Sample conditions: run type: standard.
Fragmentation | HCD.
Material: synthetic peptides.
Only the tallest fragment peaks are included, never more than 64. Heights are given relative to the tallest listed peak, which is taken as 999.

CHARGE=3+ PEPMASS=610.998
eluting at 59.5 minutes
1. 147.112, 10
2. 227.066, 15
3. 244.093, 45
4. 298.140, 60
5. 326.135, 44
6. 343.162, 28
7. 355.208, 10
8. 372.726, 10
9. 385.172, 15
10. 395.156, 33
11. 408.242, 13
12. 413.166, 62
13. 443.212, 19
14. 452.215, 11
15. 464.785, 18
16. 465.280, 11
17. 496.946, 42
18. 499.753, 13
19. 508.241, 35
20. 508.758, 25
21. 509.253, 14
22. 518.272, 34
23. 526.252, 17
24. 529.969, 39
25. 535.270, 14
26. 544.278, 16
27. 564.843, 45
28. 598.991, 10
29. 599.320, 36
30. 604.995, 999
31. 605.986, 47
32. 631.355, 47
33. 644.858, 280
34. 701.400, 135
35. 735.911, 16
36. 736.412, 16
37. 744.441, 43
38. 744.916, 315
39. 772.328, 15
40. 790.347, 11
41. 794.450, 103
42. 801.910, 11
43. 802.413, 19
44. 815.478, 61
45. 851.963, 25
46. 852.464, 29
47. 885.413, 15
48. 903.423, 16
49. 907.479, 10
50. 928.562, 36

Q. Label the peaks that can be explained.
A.
147.112 → y(1)
355.208 → y(3)
518.272 → y(4)
631.355 → y(5)
744.441 → y(6)
372.726 → y(6) 2+
815.478 → y(7)
408.242 → y(7) 2+
928.562 → y(8)
464.785 → y(8) 2+
564.843 → y(10) 2+
644.858 → y(11) 2+
701.400 → y(12) 2+
744.916 → y(13) 2+
496.946 → y(13) 3+
794.450 → y(14) 2+
529.969 → y(14) 3+
851.963 → y(15) 2+
244.093 → b(2)
343.162 → b(3)
790.347 → b(7)
903.423 → b(8)
735.911 → y(13)-H2O 2+
227.066 → b(2)-NH3
326.135 → b(3)-NH3
413.166 → b(4)-NH3
526.252 → b(5)-NH3
772.328 → b(7)-H2O
885.413 → b(8)-H2O
604.995 → precursor-H2O 3+
736.412 → y(13)-H2O 2+ iso1
852.464 → y(15) 2+ iso1

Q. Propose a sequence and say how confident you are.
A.
1) QDVSLC(cam)SLLALIYAHK (prob. 0.99)